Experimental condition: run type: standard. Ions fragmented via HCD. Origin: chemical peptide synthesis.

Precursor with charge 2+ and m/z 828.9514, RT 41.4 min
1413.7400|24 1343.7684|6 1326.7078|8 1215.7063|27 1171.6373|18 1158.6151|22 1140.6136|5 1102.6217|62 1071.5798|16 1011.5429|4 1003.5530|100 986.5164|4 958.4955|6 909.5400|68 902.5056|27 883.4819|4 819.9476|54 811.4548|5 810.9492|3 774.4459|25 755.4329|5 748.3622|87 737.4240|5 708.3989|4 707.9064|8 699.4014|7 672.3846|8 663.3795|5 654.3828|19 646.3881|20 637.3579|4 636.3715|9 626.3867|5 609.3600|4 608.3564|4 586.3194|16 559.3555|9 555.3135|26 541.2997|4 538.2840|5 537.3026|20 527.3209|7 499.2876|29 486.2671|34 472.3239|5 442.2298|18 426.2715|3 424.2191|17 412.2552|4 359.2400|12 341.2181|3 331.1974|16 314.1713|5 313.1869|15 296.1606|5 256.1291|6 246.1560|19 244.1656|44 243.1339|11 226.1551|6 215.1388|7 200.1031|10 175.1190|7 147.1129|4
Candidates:
  RTLDFDPLLSPASPK (secure)
Chemical formula: C75H121N19O23
Precursor mass error: -0.0 ppm
Intensity explained: 47%
Bond coverage: 8 of 14
Fragment matches: y1+ (147.1129); y2+ (244.1656); y3+ (331.1974); y5+ (499.2876); y6+ (586.3194); y7+ (699.4014); y9+ (909.5400); y11+ (1171.6373); b4+ (486.2671); b6+ (748.3622); b8+ (958.4955); b9+ (1071.5798); b10+ (1158.6151); b12+ (1326.7078); b13+ (1413.7400); y2-H2O+ (226.1551); y3-H2O+ (313.1869); y3-NH3+ (314.1713); b10-H2O+ (1140.6136); prec-H2O++ (819.9476); int(TL) (215.1388); int(SPA) (256.1291)
Another precursor seems to contribute: ELAQLVTQQSSLIAR (2+, m/z 828.97): y1+ (175.1190); b2+ (243.1339); y2+ (246.1560); y3+ (359.2400); b4+ (442.2298); y4+ (472.3239); b5+ (555.3135); y5+ (559.3555); y6+ (646.3881); b6+ (654.3828); b7+ (755.4329); y7+ (774.4459); b8+ (883.4819); y8+ (902.5056); y9+ (1003.5530); b9+ (1011.5429); y10+ (1102.6217); y11+ (1215.7063); y12+ (1343.7684)